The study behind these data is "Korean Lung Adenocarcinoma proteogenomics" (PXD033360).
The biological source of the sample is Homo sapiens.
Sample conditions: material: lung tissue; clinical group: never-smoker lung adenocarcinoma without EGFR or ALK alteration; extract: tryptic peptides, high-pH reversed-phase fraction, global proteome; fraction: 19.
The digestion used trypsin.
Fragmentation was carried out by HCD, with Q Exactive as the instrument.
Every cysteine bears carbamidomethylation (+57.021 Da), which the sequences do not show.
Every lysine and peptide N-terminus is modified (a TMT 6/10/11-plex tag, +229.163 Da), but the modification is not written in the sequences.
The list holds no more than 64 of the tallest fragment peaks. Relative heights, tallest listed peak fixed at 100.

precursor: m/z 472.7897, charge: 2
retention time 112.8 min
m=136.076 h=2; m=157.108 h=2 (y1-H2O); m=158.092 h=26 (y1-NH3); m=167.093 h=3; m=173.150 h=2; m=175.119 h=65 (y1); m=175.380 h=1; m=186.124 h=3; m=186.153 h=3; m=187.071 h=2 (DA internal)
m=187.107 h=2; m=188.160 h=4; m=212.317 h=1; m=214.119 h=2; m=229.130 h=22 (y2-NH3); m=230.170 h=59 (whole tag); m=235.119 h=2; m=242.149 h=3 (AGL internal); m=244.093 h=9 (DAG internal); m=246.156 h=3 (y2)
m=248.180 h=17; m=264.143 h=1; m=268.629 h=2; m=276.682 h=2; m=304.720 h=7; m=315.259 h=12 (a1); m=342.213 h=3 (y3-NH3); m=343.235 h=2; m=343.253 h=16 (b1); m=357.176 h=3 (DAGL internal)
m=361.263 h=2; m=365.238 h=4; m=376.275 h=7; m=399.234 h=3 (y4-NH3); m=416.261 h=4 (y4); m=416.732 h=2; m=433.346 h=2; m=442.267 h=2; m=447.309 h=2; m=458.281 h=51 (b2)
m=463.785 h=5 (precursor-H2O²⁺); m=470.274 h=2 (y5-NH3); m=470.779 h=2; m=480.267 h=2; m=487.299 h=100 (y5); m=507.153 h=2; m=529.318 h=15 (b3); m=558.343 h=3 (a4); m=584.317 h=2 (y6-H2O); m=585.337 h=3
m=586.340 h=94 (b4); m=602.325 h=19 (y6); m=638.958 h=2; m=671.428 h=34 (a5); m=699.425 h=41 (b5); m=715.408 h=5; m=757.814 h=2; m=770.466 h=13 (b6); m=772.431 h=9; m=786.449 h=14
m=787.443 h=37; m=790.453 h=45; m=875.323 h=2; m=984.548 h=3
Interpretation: LDAGLAR, 0.99
Modified residues: only the fixed ones | Calculated mass: 943.5654 Da | Precursor error: -0.6 ppm | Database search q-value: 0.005